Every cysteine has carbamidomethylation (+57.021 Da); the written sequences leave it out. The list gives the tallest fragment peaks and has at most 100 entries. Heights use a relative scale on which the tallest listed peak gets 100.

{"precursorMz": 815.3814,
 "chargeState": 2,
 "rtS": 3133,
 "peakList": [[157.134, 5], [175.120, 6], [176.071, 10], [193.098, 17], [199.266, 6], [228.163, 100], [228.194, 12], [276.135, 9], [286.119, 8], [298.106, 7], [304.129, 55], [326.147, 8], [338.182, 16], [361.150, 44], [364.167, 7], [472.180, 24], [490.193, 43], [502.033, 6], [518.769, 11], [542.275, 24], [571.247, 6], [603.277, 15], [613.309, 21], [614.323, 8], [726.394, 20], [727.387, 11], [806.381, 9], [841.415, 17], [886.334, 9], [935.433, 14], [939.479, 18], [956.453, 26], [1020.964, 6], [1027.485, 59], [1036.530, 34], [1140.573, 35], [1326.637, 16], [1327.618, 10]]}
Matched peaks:
y1 +R: 175.120
y2 +Y: 338.182
y4 +GF: 542.275
y5 +A: 613.309
y6 +L: 726.394
y7 +D: 841.415
y8 +D: 956.453
y9 +A: 1027.485
y10 +L: 1140.573
y12 +GE: 1326.637
b1 +(+27.99)-F: 176.071
b2 +Q: 304.129
b3 +G: 361.150
b4 +E: 490.193
b5 +L: 603.277
b2-18: 286.119
b4-18: 472.180
a2: 276.135
precursor-18(2+): 806.381
Peptide call: (+27.99)-FQGELADDLAGFYR, fairly high
Modifications: formylation on the N-terminus; Precursor mass error: +0.7 ppm; Share of listed intensity explained: 61%; Bonds covered: 12 of 13; Measured neutral mass: 1628.748 Da; Order taken from the database: G11-F12

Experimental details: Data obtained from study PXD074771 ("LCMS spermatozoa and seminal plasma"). The sample under study is from Equus caballus. Sample details: material: seminal plasma. The protein sample was treated with trypsin for digestion. Instrument used: Q Exactive HF. Fragmentation used: HCD.